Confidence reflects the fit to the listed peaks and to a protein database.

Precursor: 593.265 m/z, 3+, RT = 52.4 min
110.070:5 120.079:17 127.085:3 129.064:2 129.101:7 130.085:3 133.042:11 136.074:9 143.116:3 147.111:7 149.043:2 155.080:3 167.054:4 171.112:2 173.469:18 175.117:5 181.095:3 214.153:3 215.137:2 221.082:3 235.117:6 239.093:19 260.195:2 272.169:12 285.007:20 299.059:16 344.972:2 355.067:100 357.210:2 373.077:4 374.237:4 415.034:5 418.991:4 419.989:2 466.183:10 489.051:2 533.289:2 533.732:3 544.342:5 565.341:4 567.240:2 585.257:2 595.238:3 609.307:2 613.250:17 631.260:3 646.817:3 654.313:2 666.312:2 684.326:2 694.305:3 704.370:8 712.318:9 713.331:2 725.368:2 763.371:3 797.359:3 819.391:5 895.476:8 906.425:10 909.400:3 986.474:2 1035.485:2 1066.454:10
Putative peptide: HPAC(+57.02)FVC(+57.02)SDC(+57.02)GLNLK
Posterior probability: 99%
Explained intensity: 34% | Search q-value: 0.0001
Marked peaks: 110.070: imm. H | 120.079: imm. F | 129.101: y1-H2O | 130.085: y1-NH3 | 133.042: imm. C(cam) | 147.111: y1 | 235.117: b2 | 260.195: y2 | 357.210: y3-NH3 | 374.237: y3 | 466.183: b4 | 533.732: y9 2+ | 544.342: y5 | 585.257: a5 | 595.238: b5-H2O | 613.250: b5 | 684.326: a6 | 694.305: b6-H2O | 704.370: y6 | 712.318: b6 | 819.391: y7 | 906.425: y8 | 1066.454: y9

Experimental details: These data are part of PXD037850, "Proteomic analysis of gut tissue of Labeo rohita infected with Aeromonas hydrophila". Organism: Labeo rohita. Recorded for this sample: material: intestine tissue; treatment: vehicle (PBS injection); time: 48 hours post infection. The sample was digested using trypsin. Run on Orbitrap Fusion, fragmented with HCD.